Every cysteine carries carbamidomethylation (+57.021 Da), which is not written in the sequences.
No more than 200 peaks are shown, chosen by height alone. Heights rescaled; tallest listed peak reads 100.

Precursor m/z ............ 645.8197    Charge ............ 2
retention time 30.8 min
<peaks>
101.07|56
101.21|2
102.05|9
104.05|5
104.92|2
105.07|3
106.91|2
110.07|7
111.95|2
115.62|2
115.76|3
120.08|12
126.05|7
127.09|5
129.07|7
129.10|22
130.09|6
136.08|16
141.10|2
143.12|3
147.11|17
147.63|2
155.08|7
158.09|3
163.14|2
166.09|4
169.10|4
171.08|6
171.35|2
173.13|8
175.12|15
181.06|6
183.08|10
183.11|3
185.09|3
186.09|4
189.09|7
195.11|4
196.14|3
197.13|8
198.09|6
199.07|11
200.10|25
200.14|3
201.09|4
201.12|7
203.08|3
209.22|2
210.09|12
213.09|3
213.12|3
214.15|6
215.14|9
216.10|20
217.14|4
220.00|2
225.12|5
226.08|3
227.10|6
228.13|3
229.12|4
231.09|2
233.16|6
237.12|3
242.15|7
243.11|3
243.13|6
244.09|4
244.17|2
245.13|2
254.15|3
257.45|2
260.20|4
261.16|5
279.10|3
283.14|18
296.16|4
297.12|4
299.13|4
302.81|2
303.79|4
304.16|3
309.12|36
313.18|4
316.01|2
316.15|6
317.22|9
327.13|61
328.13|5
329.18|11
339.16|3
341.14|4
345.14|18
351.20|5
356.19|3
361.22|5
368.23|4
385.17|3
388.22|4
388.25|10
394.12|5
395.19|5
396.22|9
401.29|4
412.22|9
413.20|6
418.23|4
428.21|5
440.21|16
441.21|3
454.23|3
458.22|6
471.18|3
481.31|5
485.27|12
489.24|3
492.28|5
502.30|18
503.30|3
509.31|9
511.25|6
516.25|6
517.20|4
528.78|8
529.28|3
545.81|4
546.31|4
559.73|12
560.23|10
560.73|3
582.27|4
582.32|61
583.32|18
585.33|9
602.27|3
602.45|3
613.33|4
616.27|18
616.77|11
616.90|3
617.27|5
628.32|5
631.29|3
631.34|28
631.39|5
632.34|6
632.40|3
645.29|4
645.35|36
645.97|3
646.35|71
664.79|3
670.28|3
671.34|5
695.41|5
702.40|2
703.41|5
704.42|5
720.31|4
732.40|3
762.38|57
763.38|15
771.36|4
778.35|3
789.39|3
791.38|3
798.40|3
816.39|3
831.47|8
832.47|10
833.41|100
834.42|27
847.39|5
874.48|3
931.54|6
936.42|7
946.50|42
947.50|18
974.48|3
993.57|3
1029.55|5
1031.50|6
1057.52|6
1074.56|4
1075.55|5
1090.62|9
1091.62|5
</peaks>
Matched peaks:
- 147.11: y1
- 260.20: y2
- 317.22: y3
- 388.25: y4
- 502.30: y5
- 631.34: y6
- 762.38: y7
- 833.41: y8
- 946.50: y9
- 1074.56: y10
- 345.14: b3
- 458.22: b4
- 129.10: y1-H2O
- 130.09: y1-NH3
- 485.27: y5-NH3
- 613.33: y6-H2O
- 816.39: y8-NH3
- 1057.52: y10-NH3
- 528.78: y10-H2O 2+
- 199.07: b2-H2O
- 327.13: b3-H2O
- 440.21: b4-H2O
- 511.25: b5-H2O
- 102.05: a1
- 189.09: a2
- 242.15: int. AGL
- 243.11: int. NAG
- 313.18: int. QLA
- 329.18: int. SQL
- 356.19: int. NAGL
- 101.07: immonium Q
- 104.05: immonium M
- 328.13: b3-H2O 13C
- 441.21: b4-H2O 13C
- 503.30: y5 13C
- 529.28: y10-H2O 2+ 13C
- 632.34: y6 13C
- 763.38: y7 13C
- 834.42: y8 13C
- 947.50: y9 13C
Likeliest peptide: ESQLAMENAGLK - 99%
Modifications: none; Formula: C53H91N15O20S; Calculated monoisotopic mass: 1289.6286 Da; Precursor error: -2.9 ppm; Matched intensity: 41%; Source protein: Early endosome antigen 1-like (LOC116305142, A0A6P8IUA8); Neutral mass: 1289.625 Da; Order not fixed by the main ion series: E1-S2

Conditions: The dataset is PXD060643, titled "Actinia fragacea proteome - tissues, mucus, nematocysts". The biological material was derived from Actinia fragacea. enzyme=trypsin. For these measurements the instrument was Q Exactive HF and fragmentation was done by HCD.